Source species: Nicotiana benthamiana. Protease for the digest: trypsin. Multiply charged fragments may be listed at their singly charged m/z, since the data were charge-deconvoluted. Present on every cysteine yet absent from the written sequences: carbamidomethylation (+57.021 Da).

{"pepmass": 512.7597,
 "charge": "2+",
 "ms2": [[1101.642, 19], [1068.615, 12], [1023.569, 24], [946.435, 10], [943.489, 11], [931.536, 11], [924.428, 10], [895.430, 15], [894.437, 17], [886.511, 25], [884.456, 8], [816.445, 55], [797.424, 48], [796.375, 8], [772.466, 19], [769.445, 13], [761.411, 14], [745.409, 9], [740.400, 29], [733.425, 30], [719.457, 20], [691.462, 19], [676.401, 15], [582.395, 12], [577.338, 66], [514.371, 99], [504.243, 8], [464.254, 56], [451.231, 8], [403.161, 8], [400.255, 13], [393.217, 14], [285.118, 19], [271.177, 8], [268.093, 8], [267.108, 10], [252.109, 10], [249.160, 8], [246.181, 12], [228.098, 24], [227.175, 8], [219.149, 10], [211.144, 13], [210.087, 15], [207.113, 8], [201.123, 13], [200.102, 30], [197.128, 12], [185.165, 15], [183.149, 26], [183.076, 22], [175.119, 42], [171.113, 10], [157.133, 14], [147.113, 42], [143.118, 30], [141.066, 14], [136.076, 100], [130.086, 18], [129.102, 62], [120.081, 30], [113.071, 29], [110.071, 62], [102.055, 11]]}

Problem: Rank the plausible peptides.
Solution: (+26)-NSGYLAM(ox)VK, 85%

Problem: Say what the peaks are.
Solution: 113.071 = a1; 129.102 = y1-H2O; 130.086 = y1-NH3; 136.076 = immonium Y; 141.066 = b1; 147.113 = y1; 200.102 = a2; 210.087 = b2-H2O; 228.098 = b2; 246.181 = y2; 267.108 = b3-H2O; 268.093 = b3-NH3; 285.118 = b3; 393.217 = y3; 400.255 = y4-CH4SO; 464.254 = y4; 504.243 = prec-NH3^2+; 577.338 = y5; 676.401 = y6-CH4SO; 733.425 = y7-CH4SO; 740.400 = y6; 797.424 = y7; 884.456 = y8